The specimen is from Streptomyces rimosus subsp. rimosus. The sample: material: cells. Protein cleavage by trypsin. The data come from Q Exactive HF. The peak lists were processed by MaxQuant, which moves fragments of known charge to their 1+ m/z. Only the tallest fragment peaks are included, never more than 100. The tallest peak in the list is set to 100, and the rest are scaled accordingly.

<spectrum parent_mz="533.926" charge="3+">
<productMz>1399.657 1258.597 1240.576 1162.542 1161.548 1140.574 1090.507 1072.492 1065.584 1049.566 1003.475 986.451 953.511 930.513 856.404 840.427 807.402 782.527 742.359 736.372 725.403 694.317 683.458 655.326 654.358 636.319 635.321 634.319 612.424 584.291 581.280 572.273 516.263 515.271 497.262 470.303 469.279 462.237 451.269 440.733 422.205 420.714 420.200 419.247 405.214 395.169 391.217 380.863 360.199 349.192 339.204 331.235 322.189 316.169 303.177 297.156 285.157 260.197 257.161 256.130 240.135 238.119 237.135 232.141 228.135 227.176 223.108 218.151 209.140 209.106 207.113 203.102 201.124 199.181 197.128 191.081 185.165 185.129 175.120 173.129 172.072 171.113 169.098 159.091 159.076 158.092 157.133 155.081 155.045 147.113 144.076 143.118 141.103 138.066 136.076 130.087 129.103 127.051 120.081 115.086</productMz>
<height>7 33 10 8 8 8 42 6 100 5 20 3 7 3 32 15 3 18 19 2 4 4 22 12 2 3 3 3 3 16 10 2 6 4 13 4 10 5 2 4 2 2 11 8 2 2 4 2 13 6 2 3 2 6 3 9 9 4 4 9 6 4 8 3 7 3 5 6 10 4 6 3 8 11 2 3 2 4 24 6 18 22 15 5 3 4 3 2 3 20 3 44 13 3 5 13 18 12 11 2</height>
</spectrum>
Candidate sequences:
#1 GLGNPASFNSASHGAGR (secure)
Theoretical neutral mass: 1598.7550 Da; Matched intensity: 42%; Cleavages seen: 15 of 16; From protein: 3'-phosphate/5'-hydroxy nucleic acid ligase (rtcB, A0ABY3Z3R9); Neutral mass: 1598.756 Da
Explained peaks: y(1)+ 175.120, y(2)+ 232.141, y(3)+ 303.177, y(4)+ 360.199, y(5)+ 497.262, y(6)+ 584.291, y(7)+ 655.326, y(8)+ 742.359, y(9)+ 856.404, y(10)+ 1003.475, y(11)+ 1090.507, y(12)+ 1161.548, y(12)++ 581.280, y(13)+ 1258.597, b(2)+ 171.113, b(3)+ 228.135, b(13)+ 1240.576, y(1)-NH3+ 158.092, y(10)-NH3+ 986.451, y(11)-H2O+ 1072.492, y(12)-H2O++ 572.273, b(5)-NH3+ 422.205, a(2)+ 143.118, internal-PAS-H2O 238.119, internal-PAS 256.130, internal-LGN 285.157, Imm-F 120.081, y(12)+ M+1 1162.542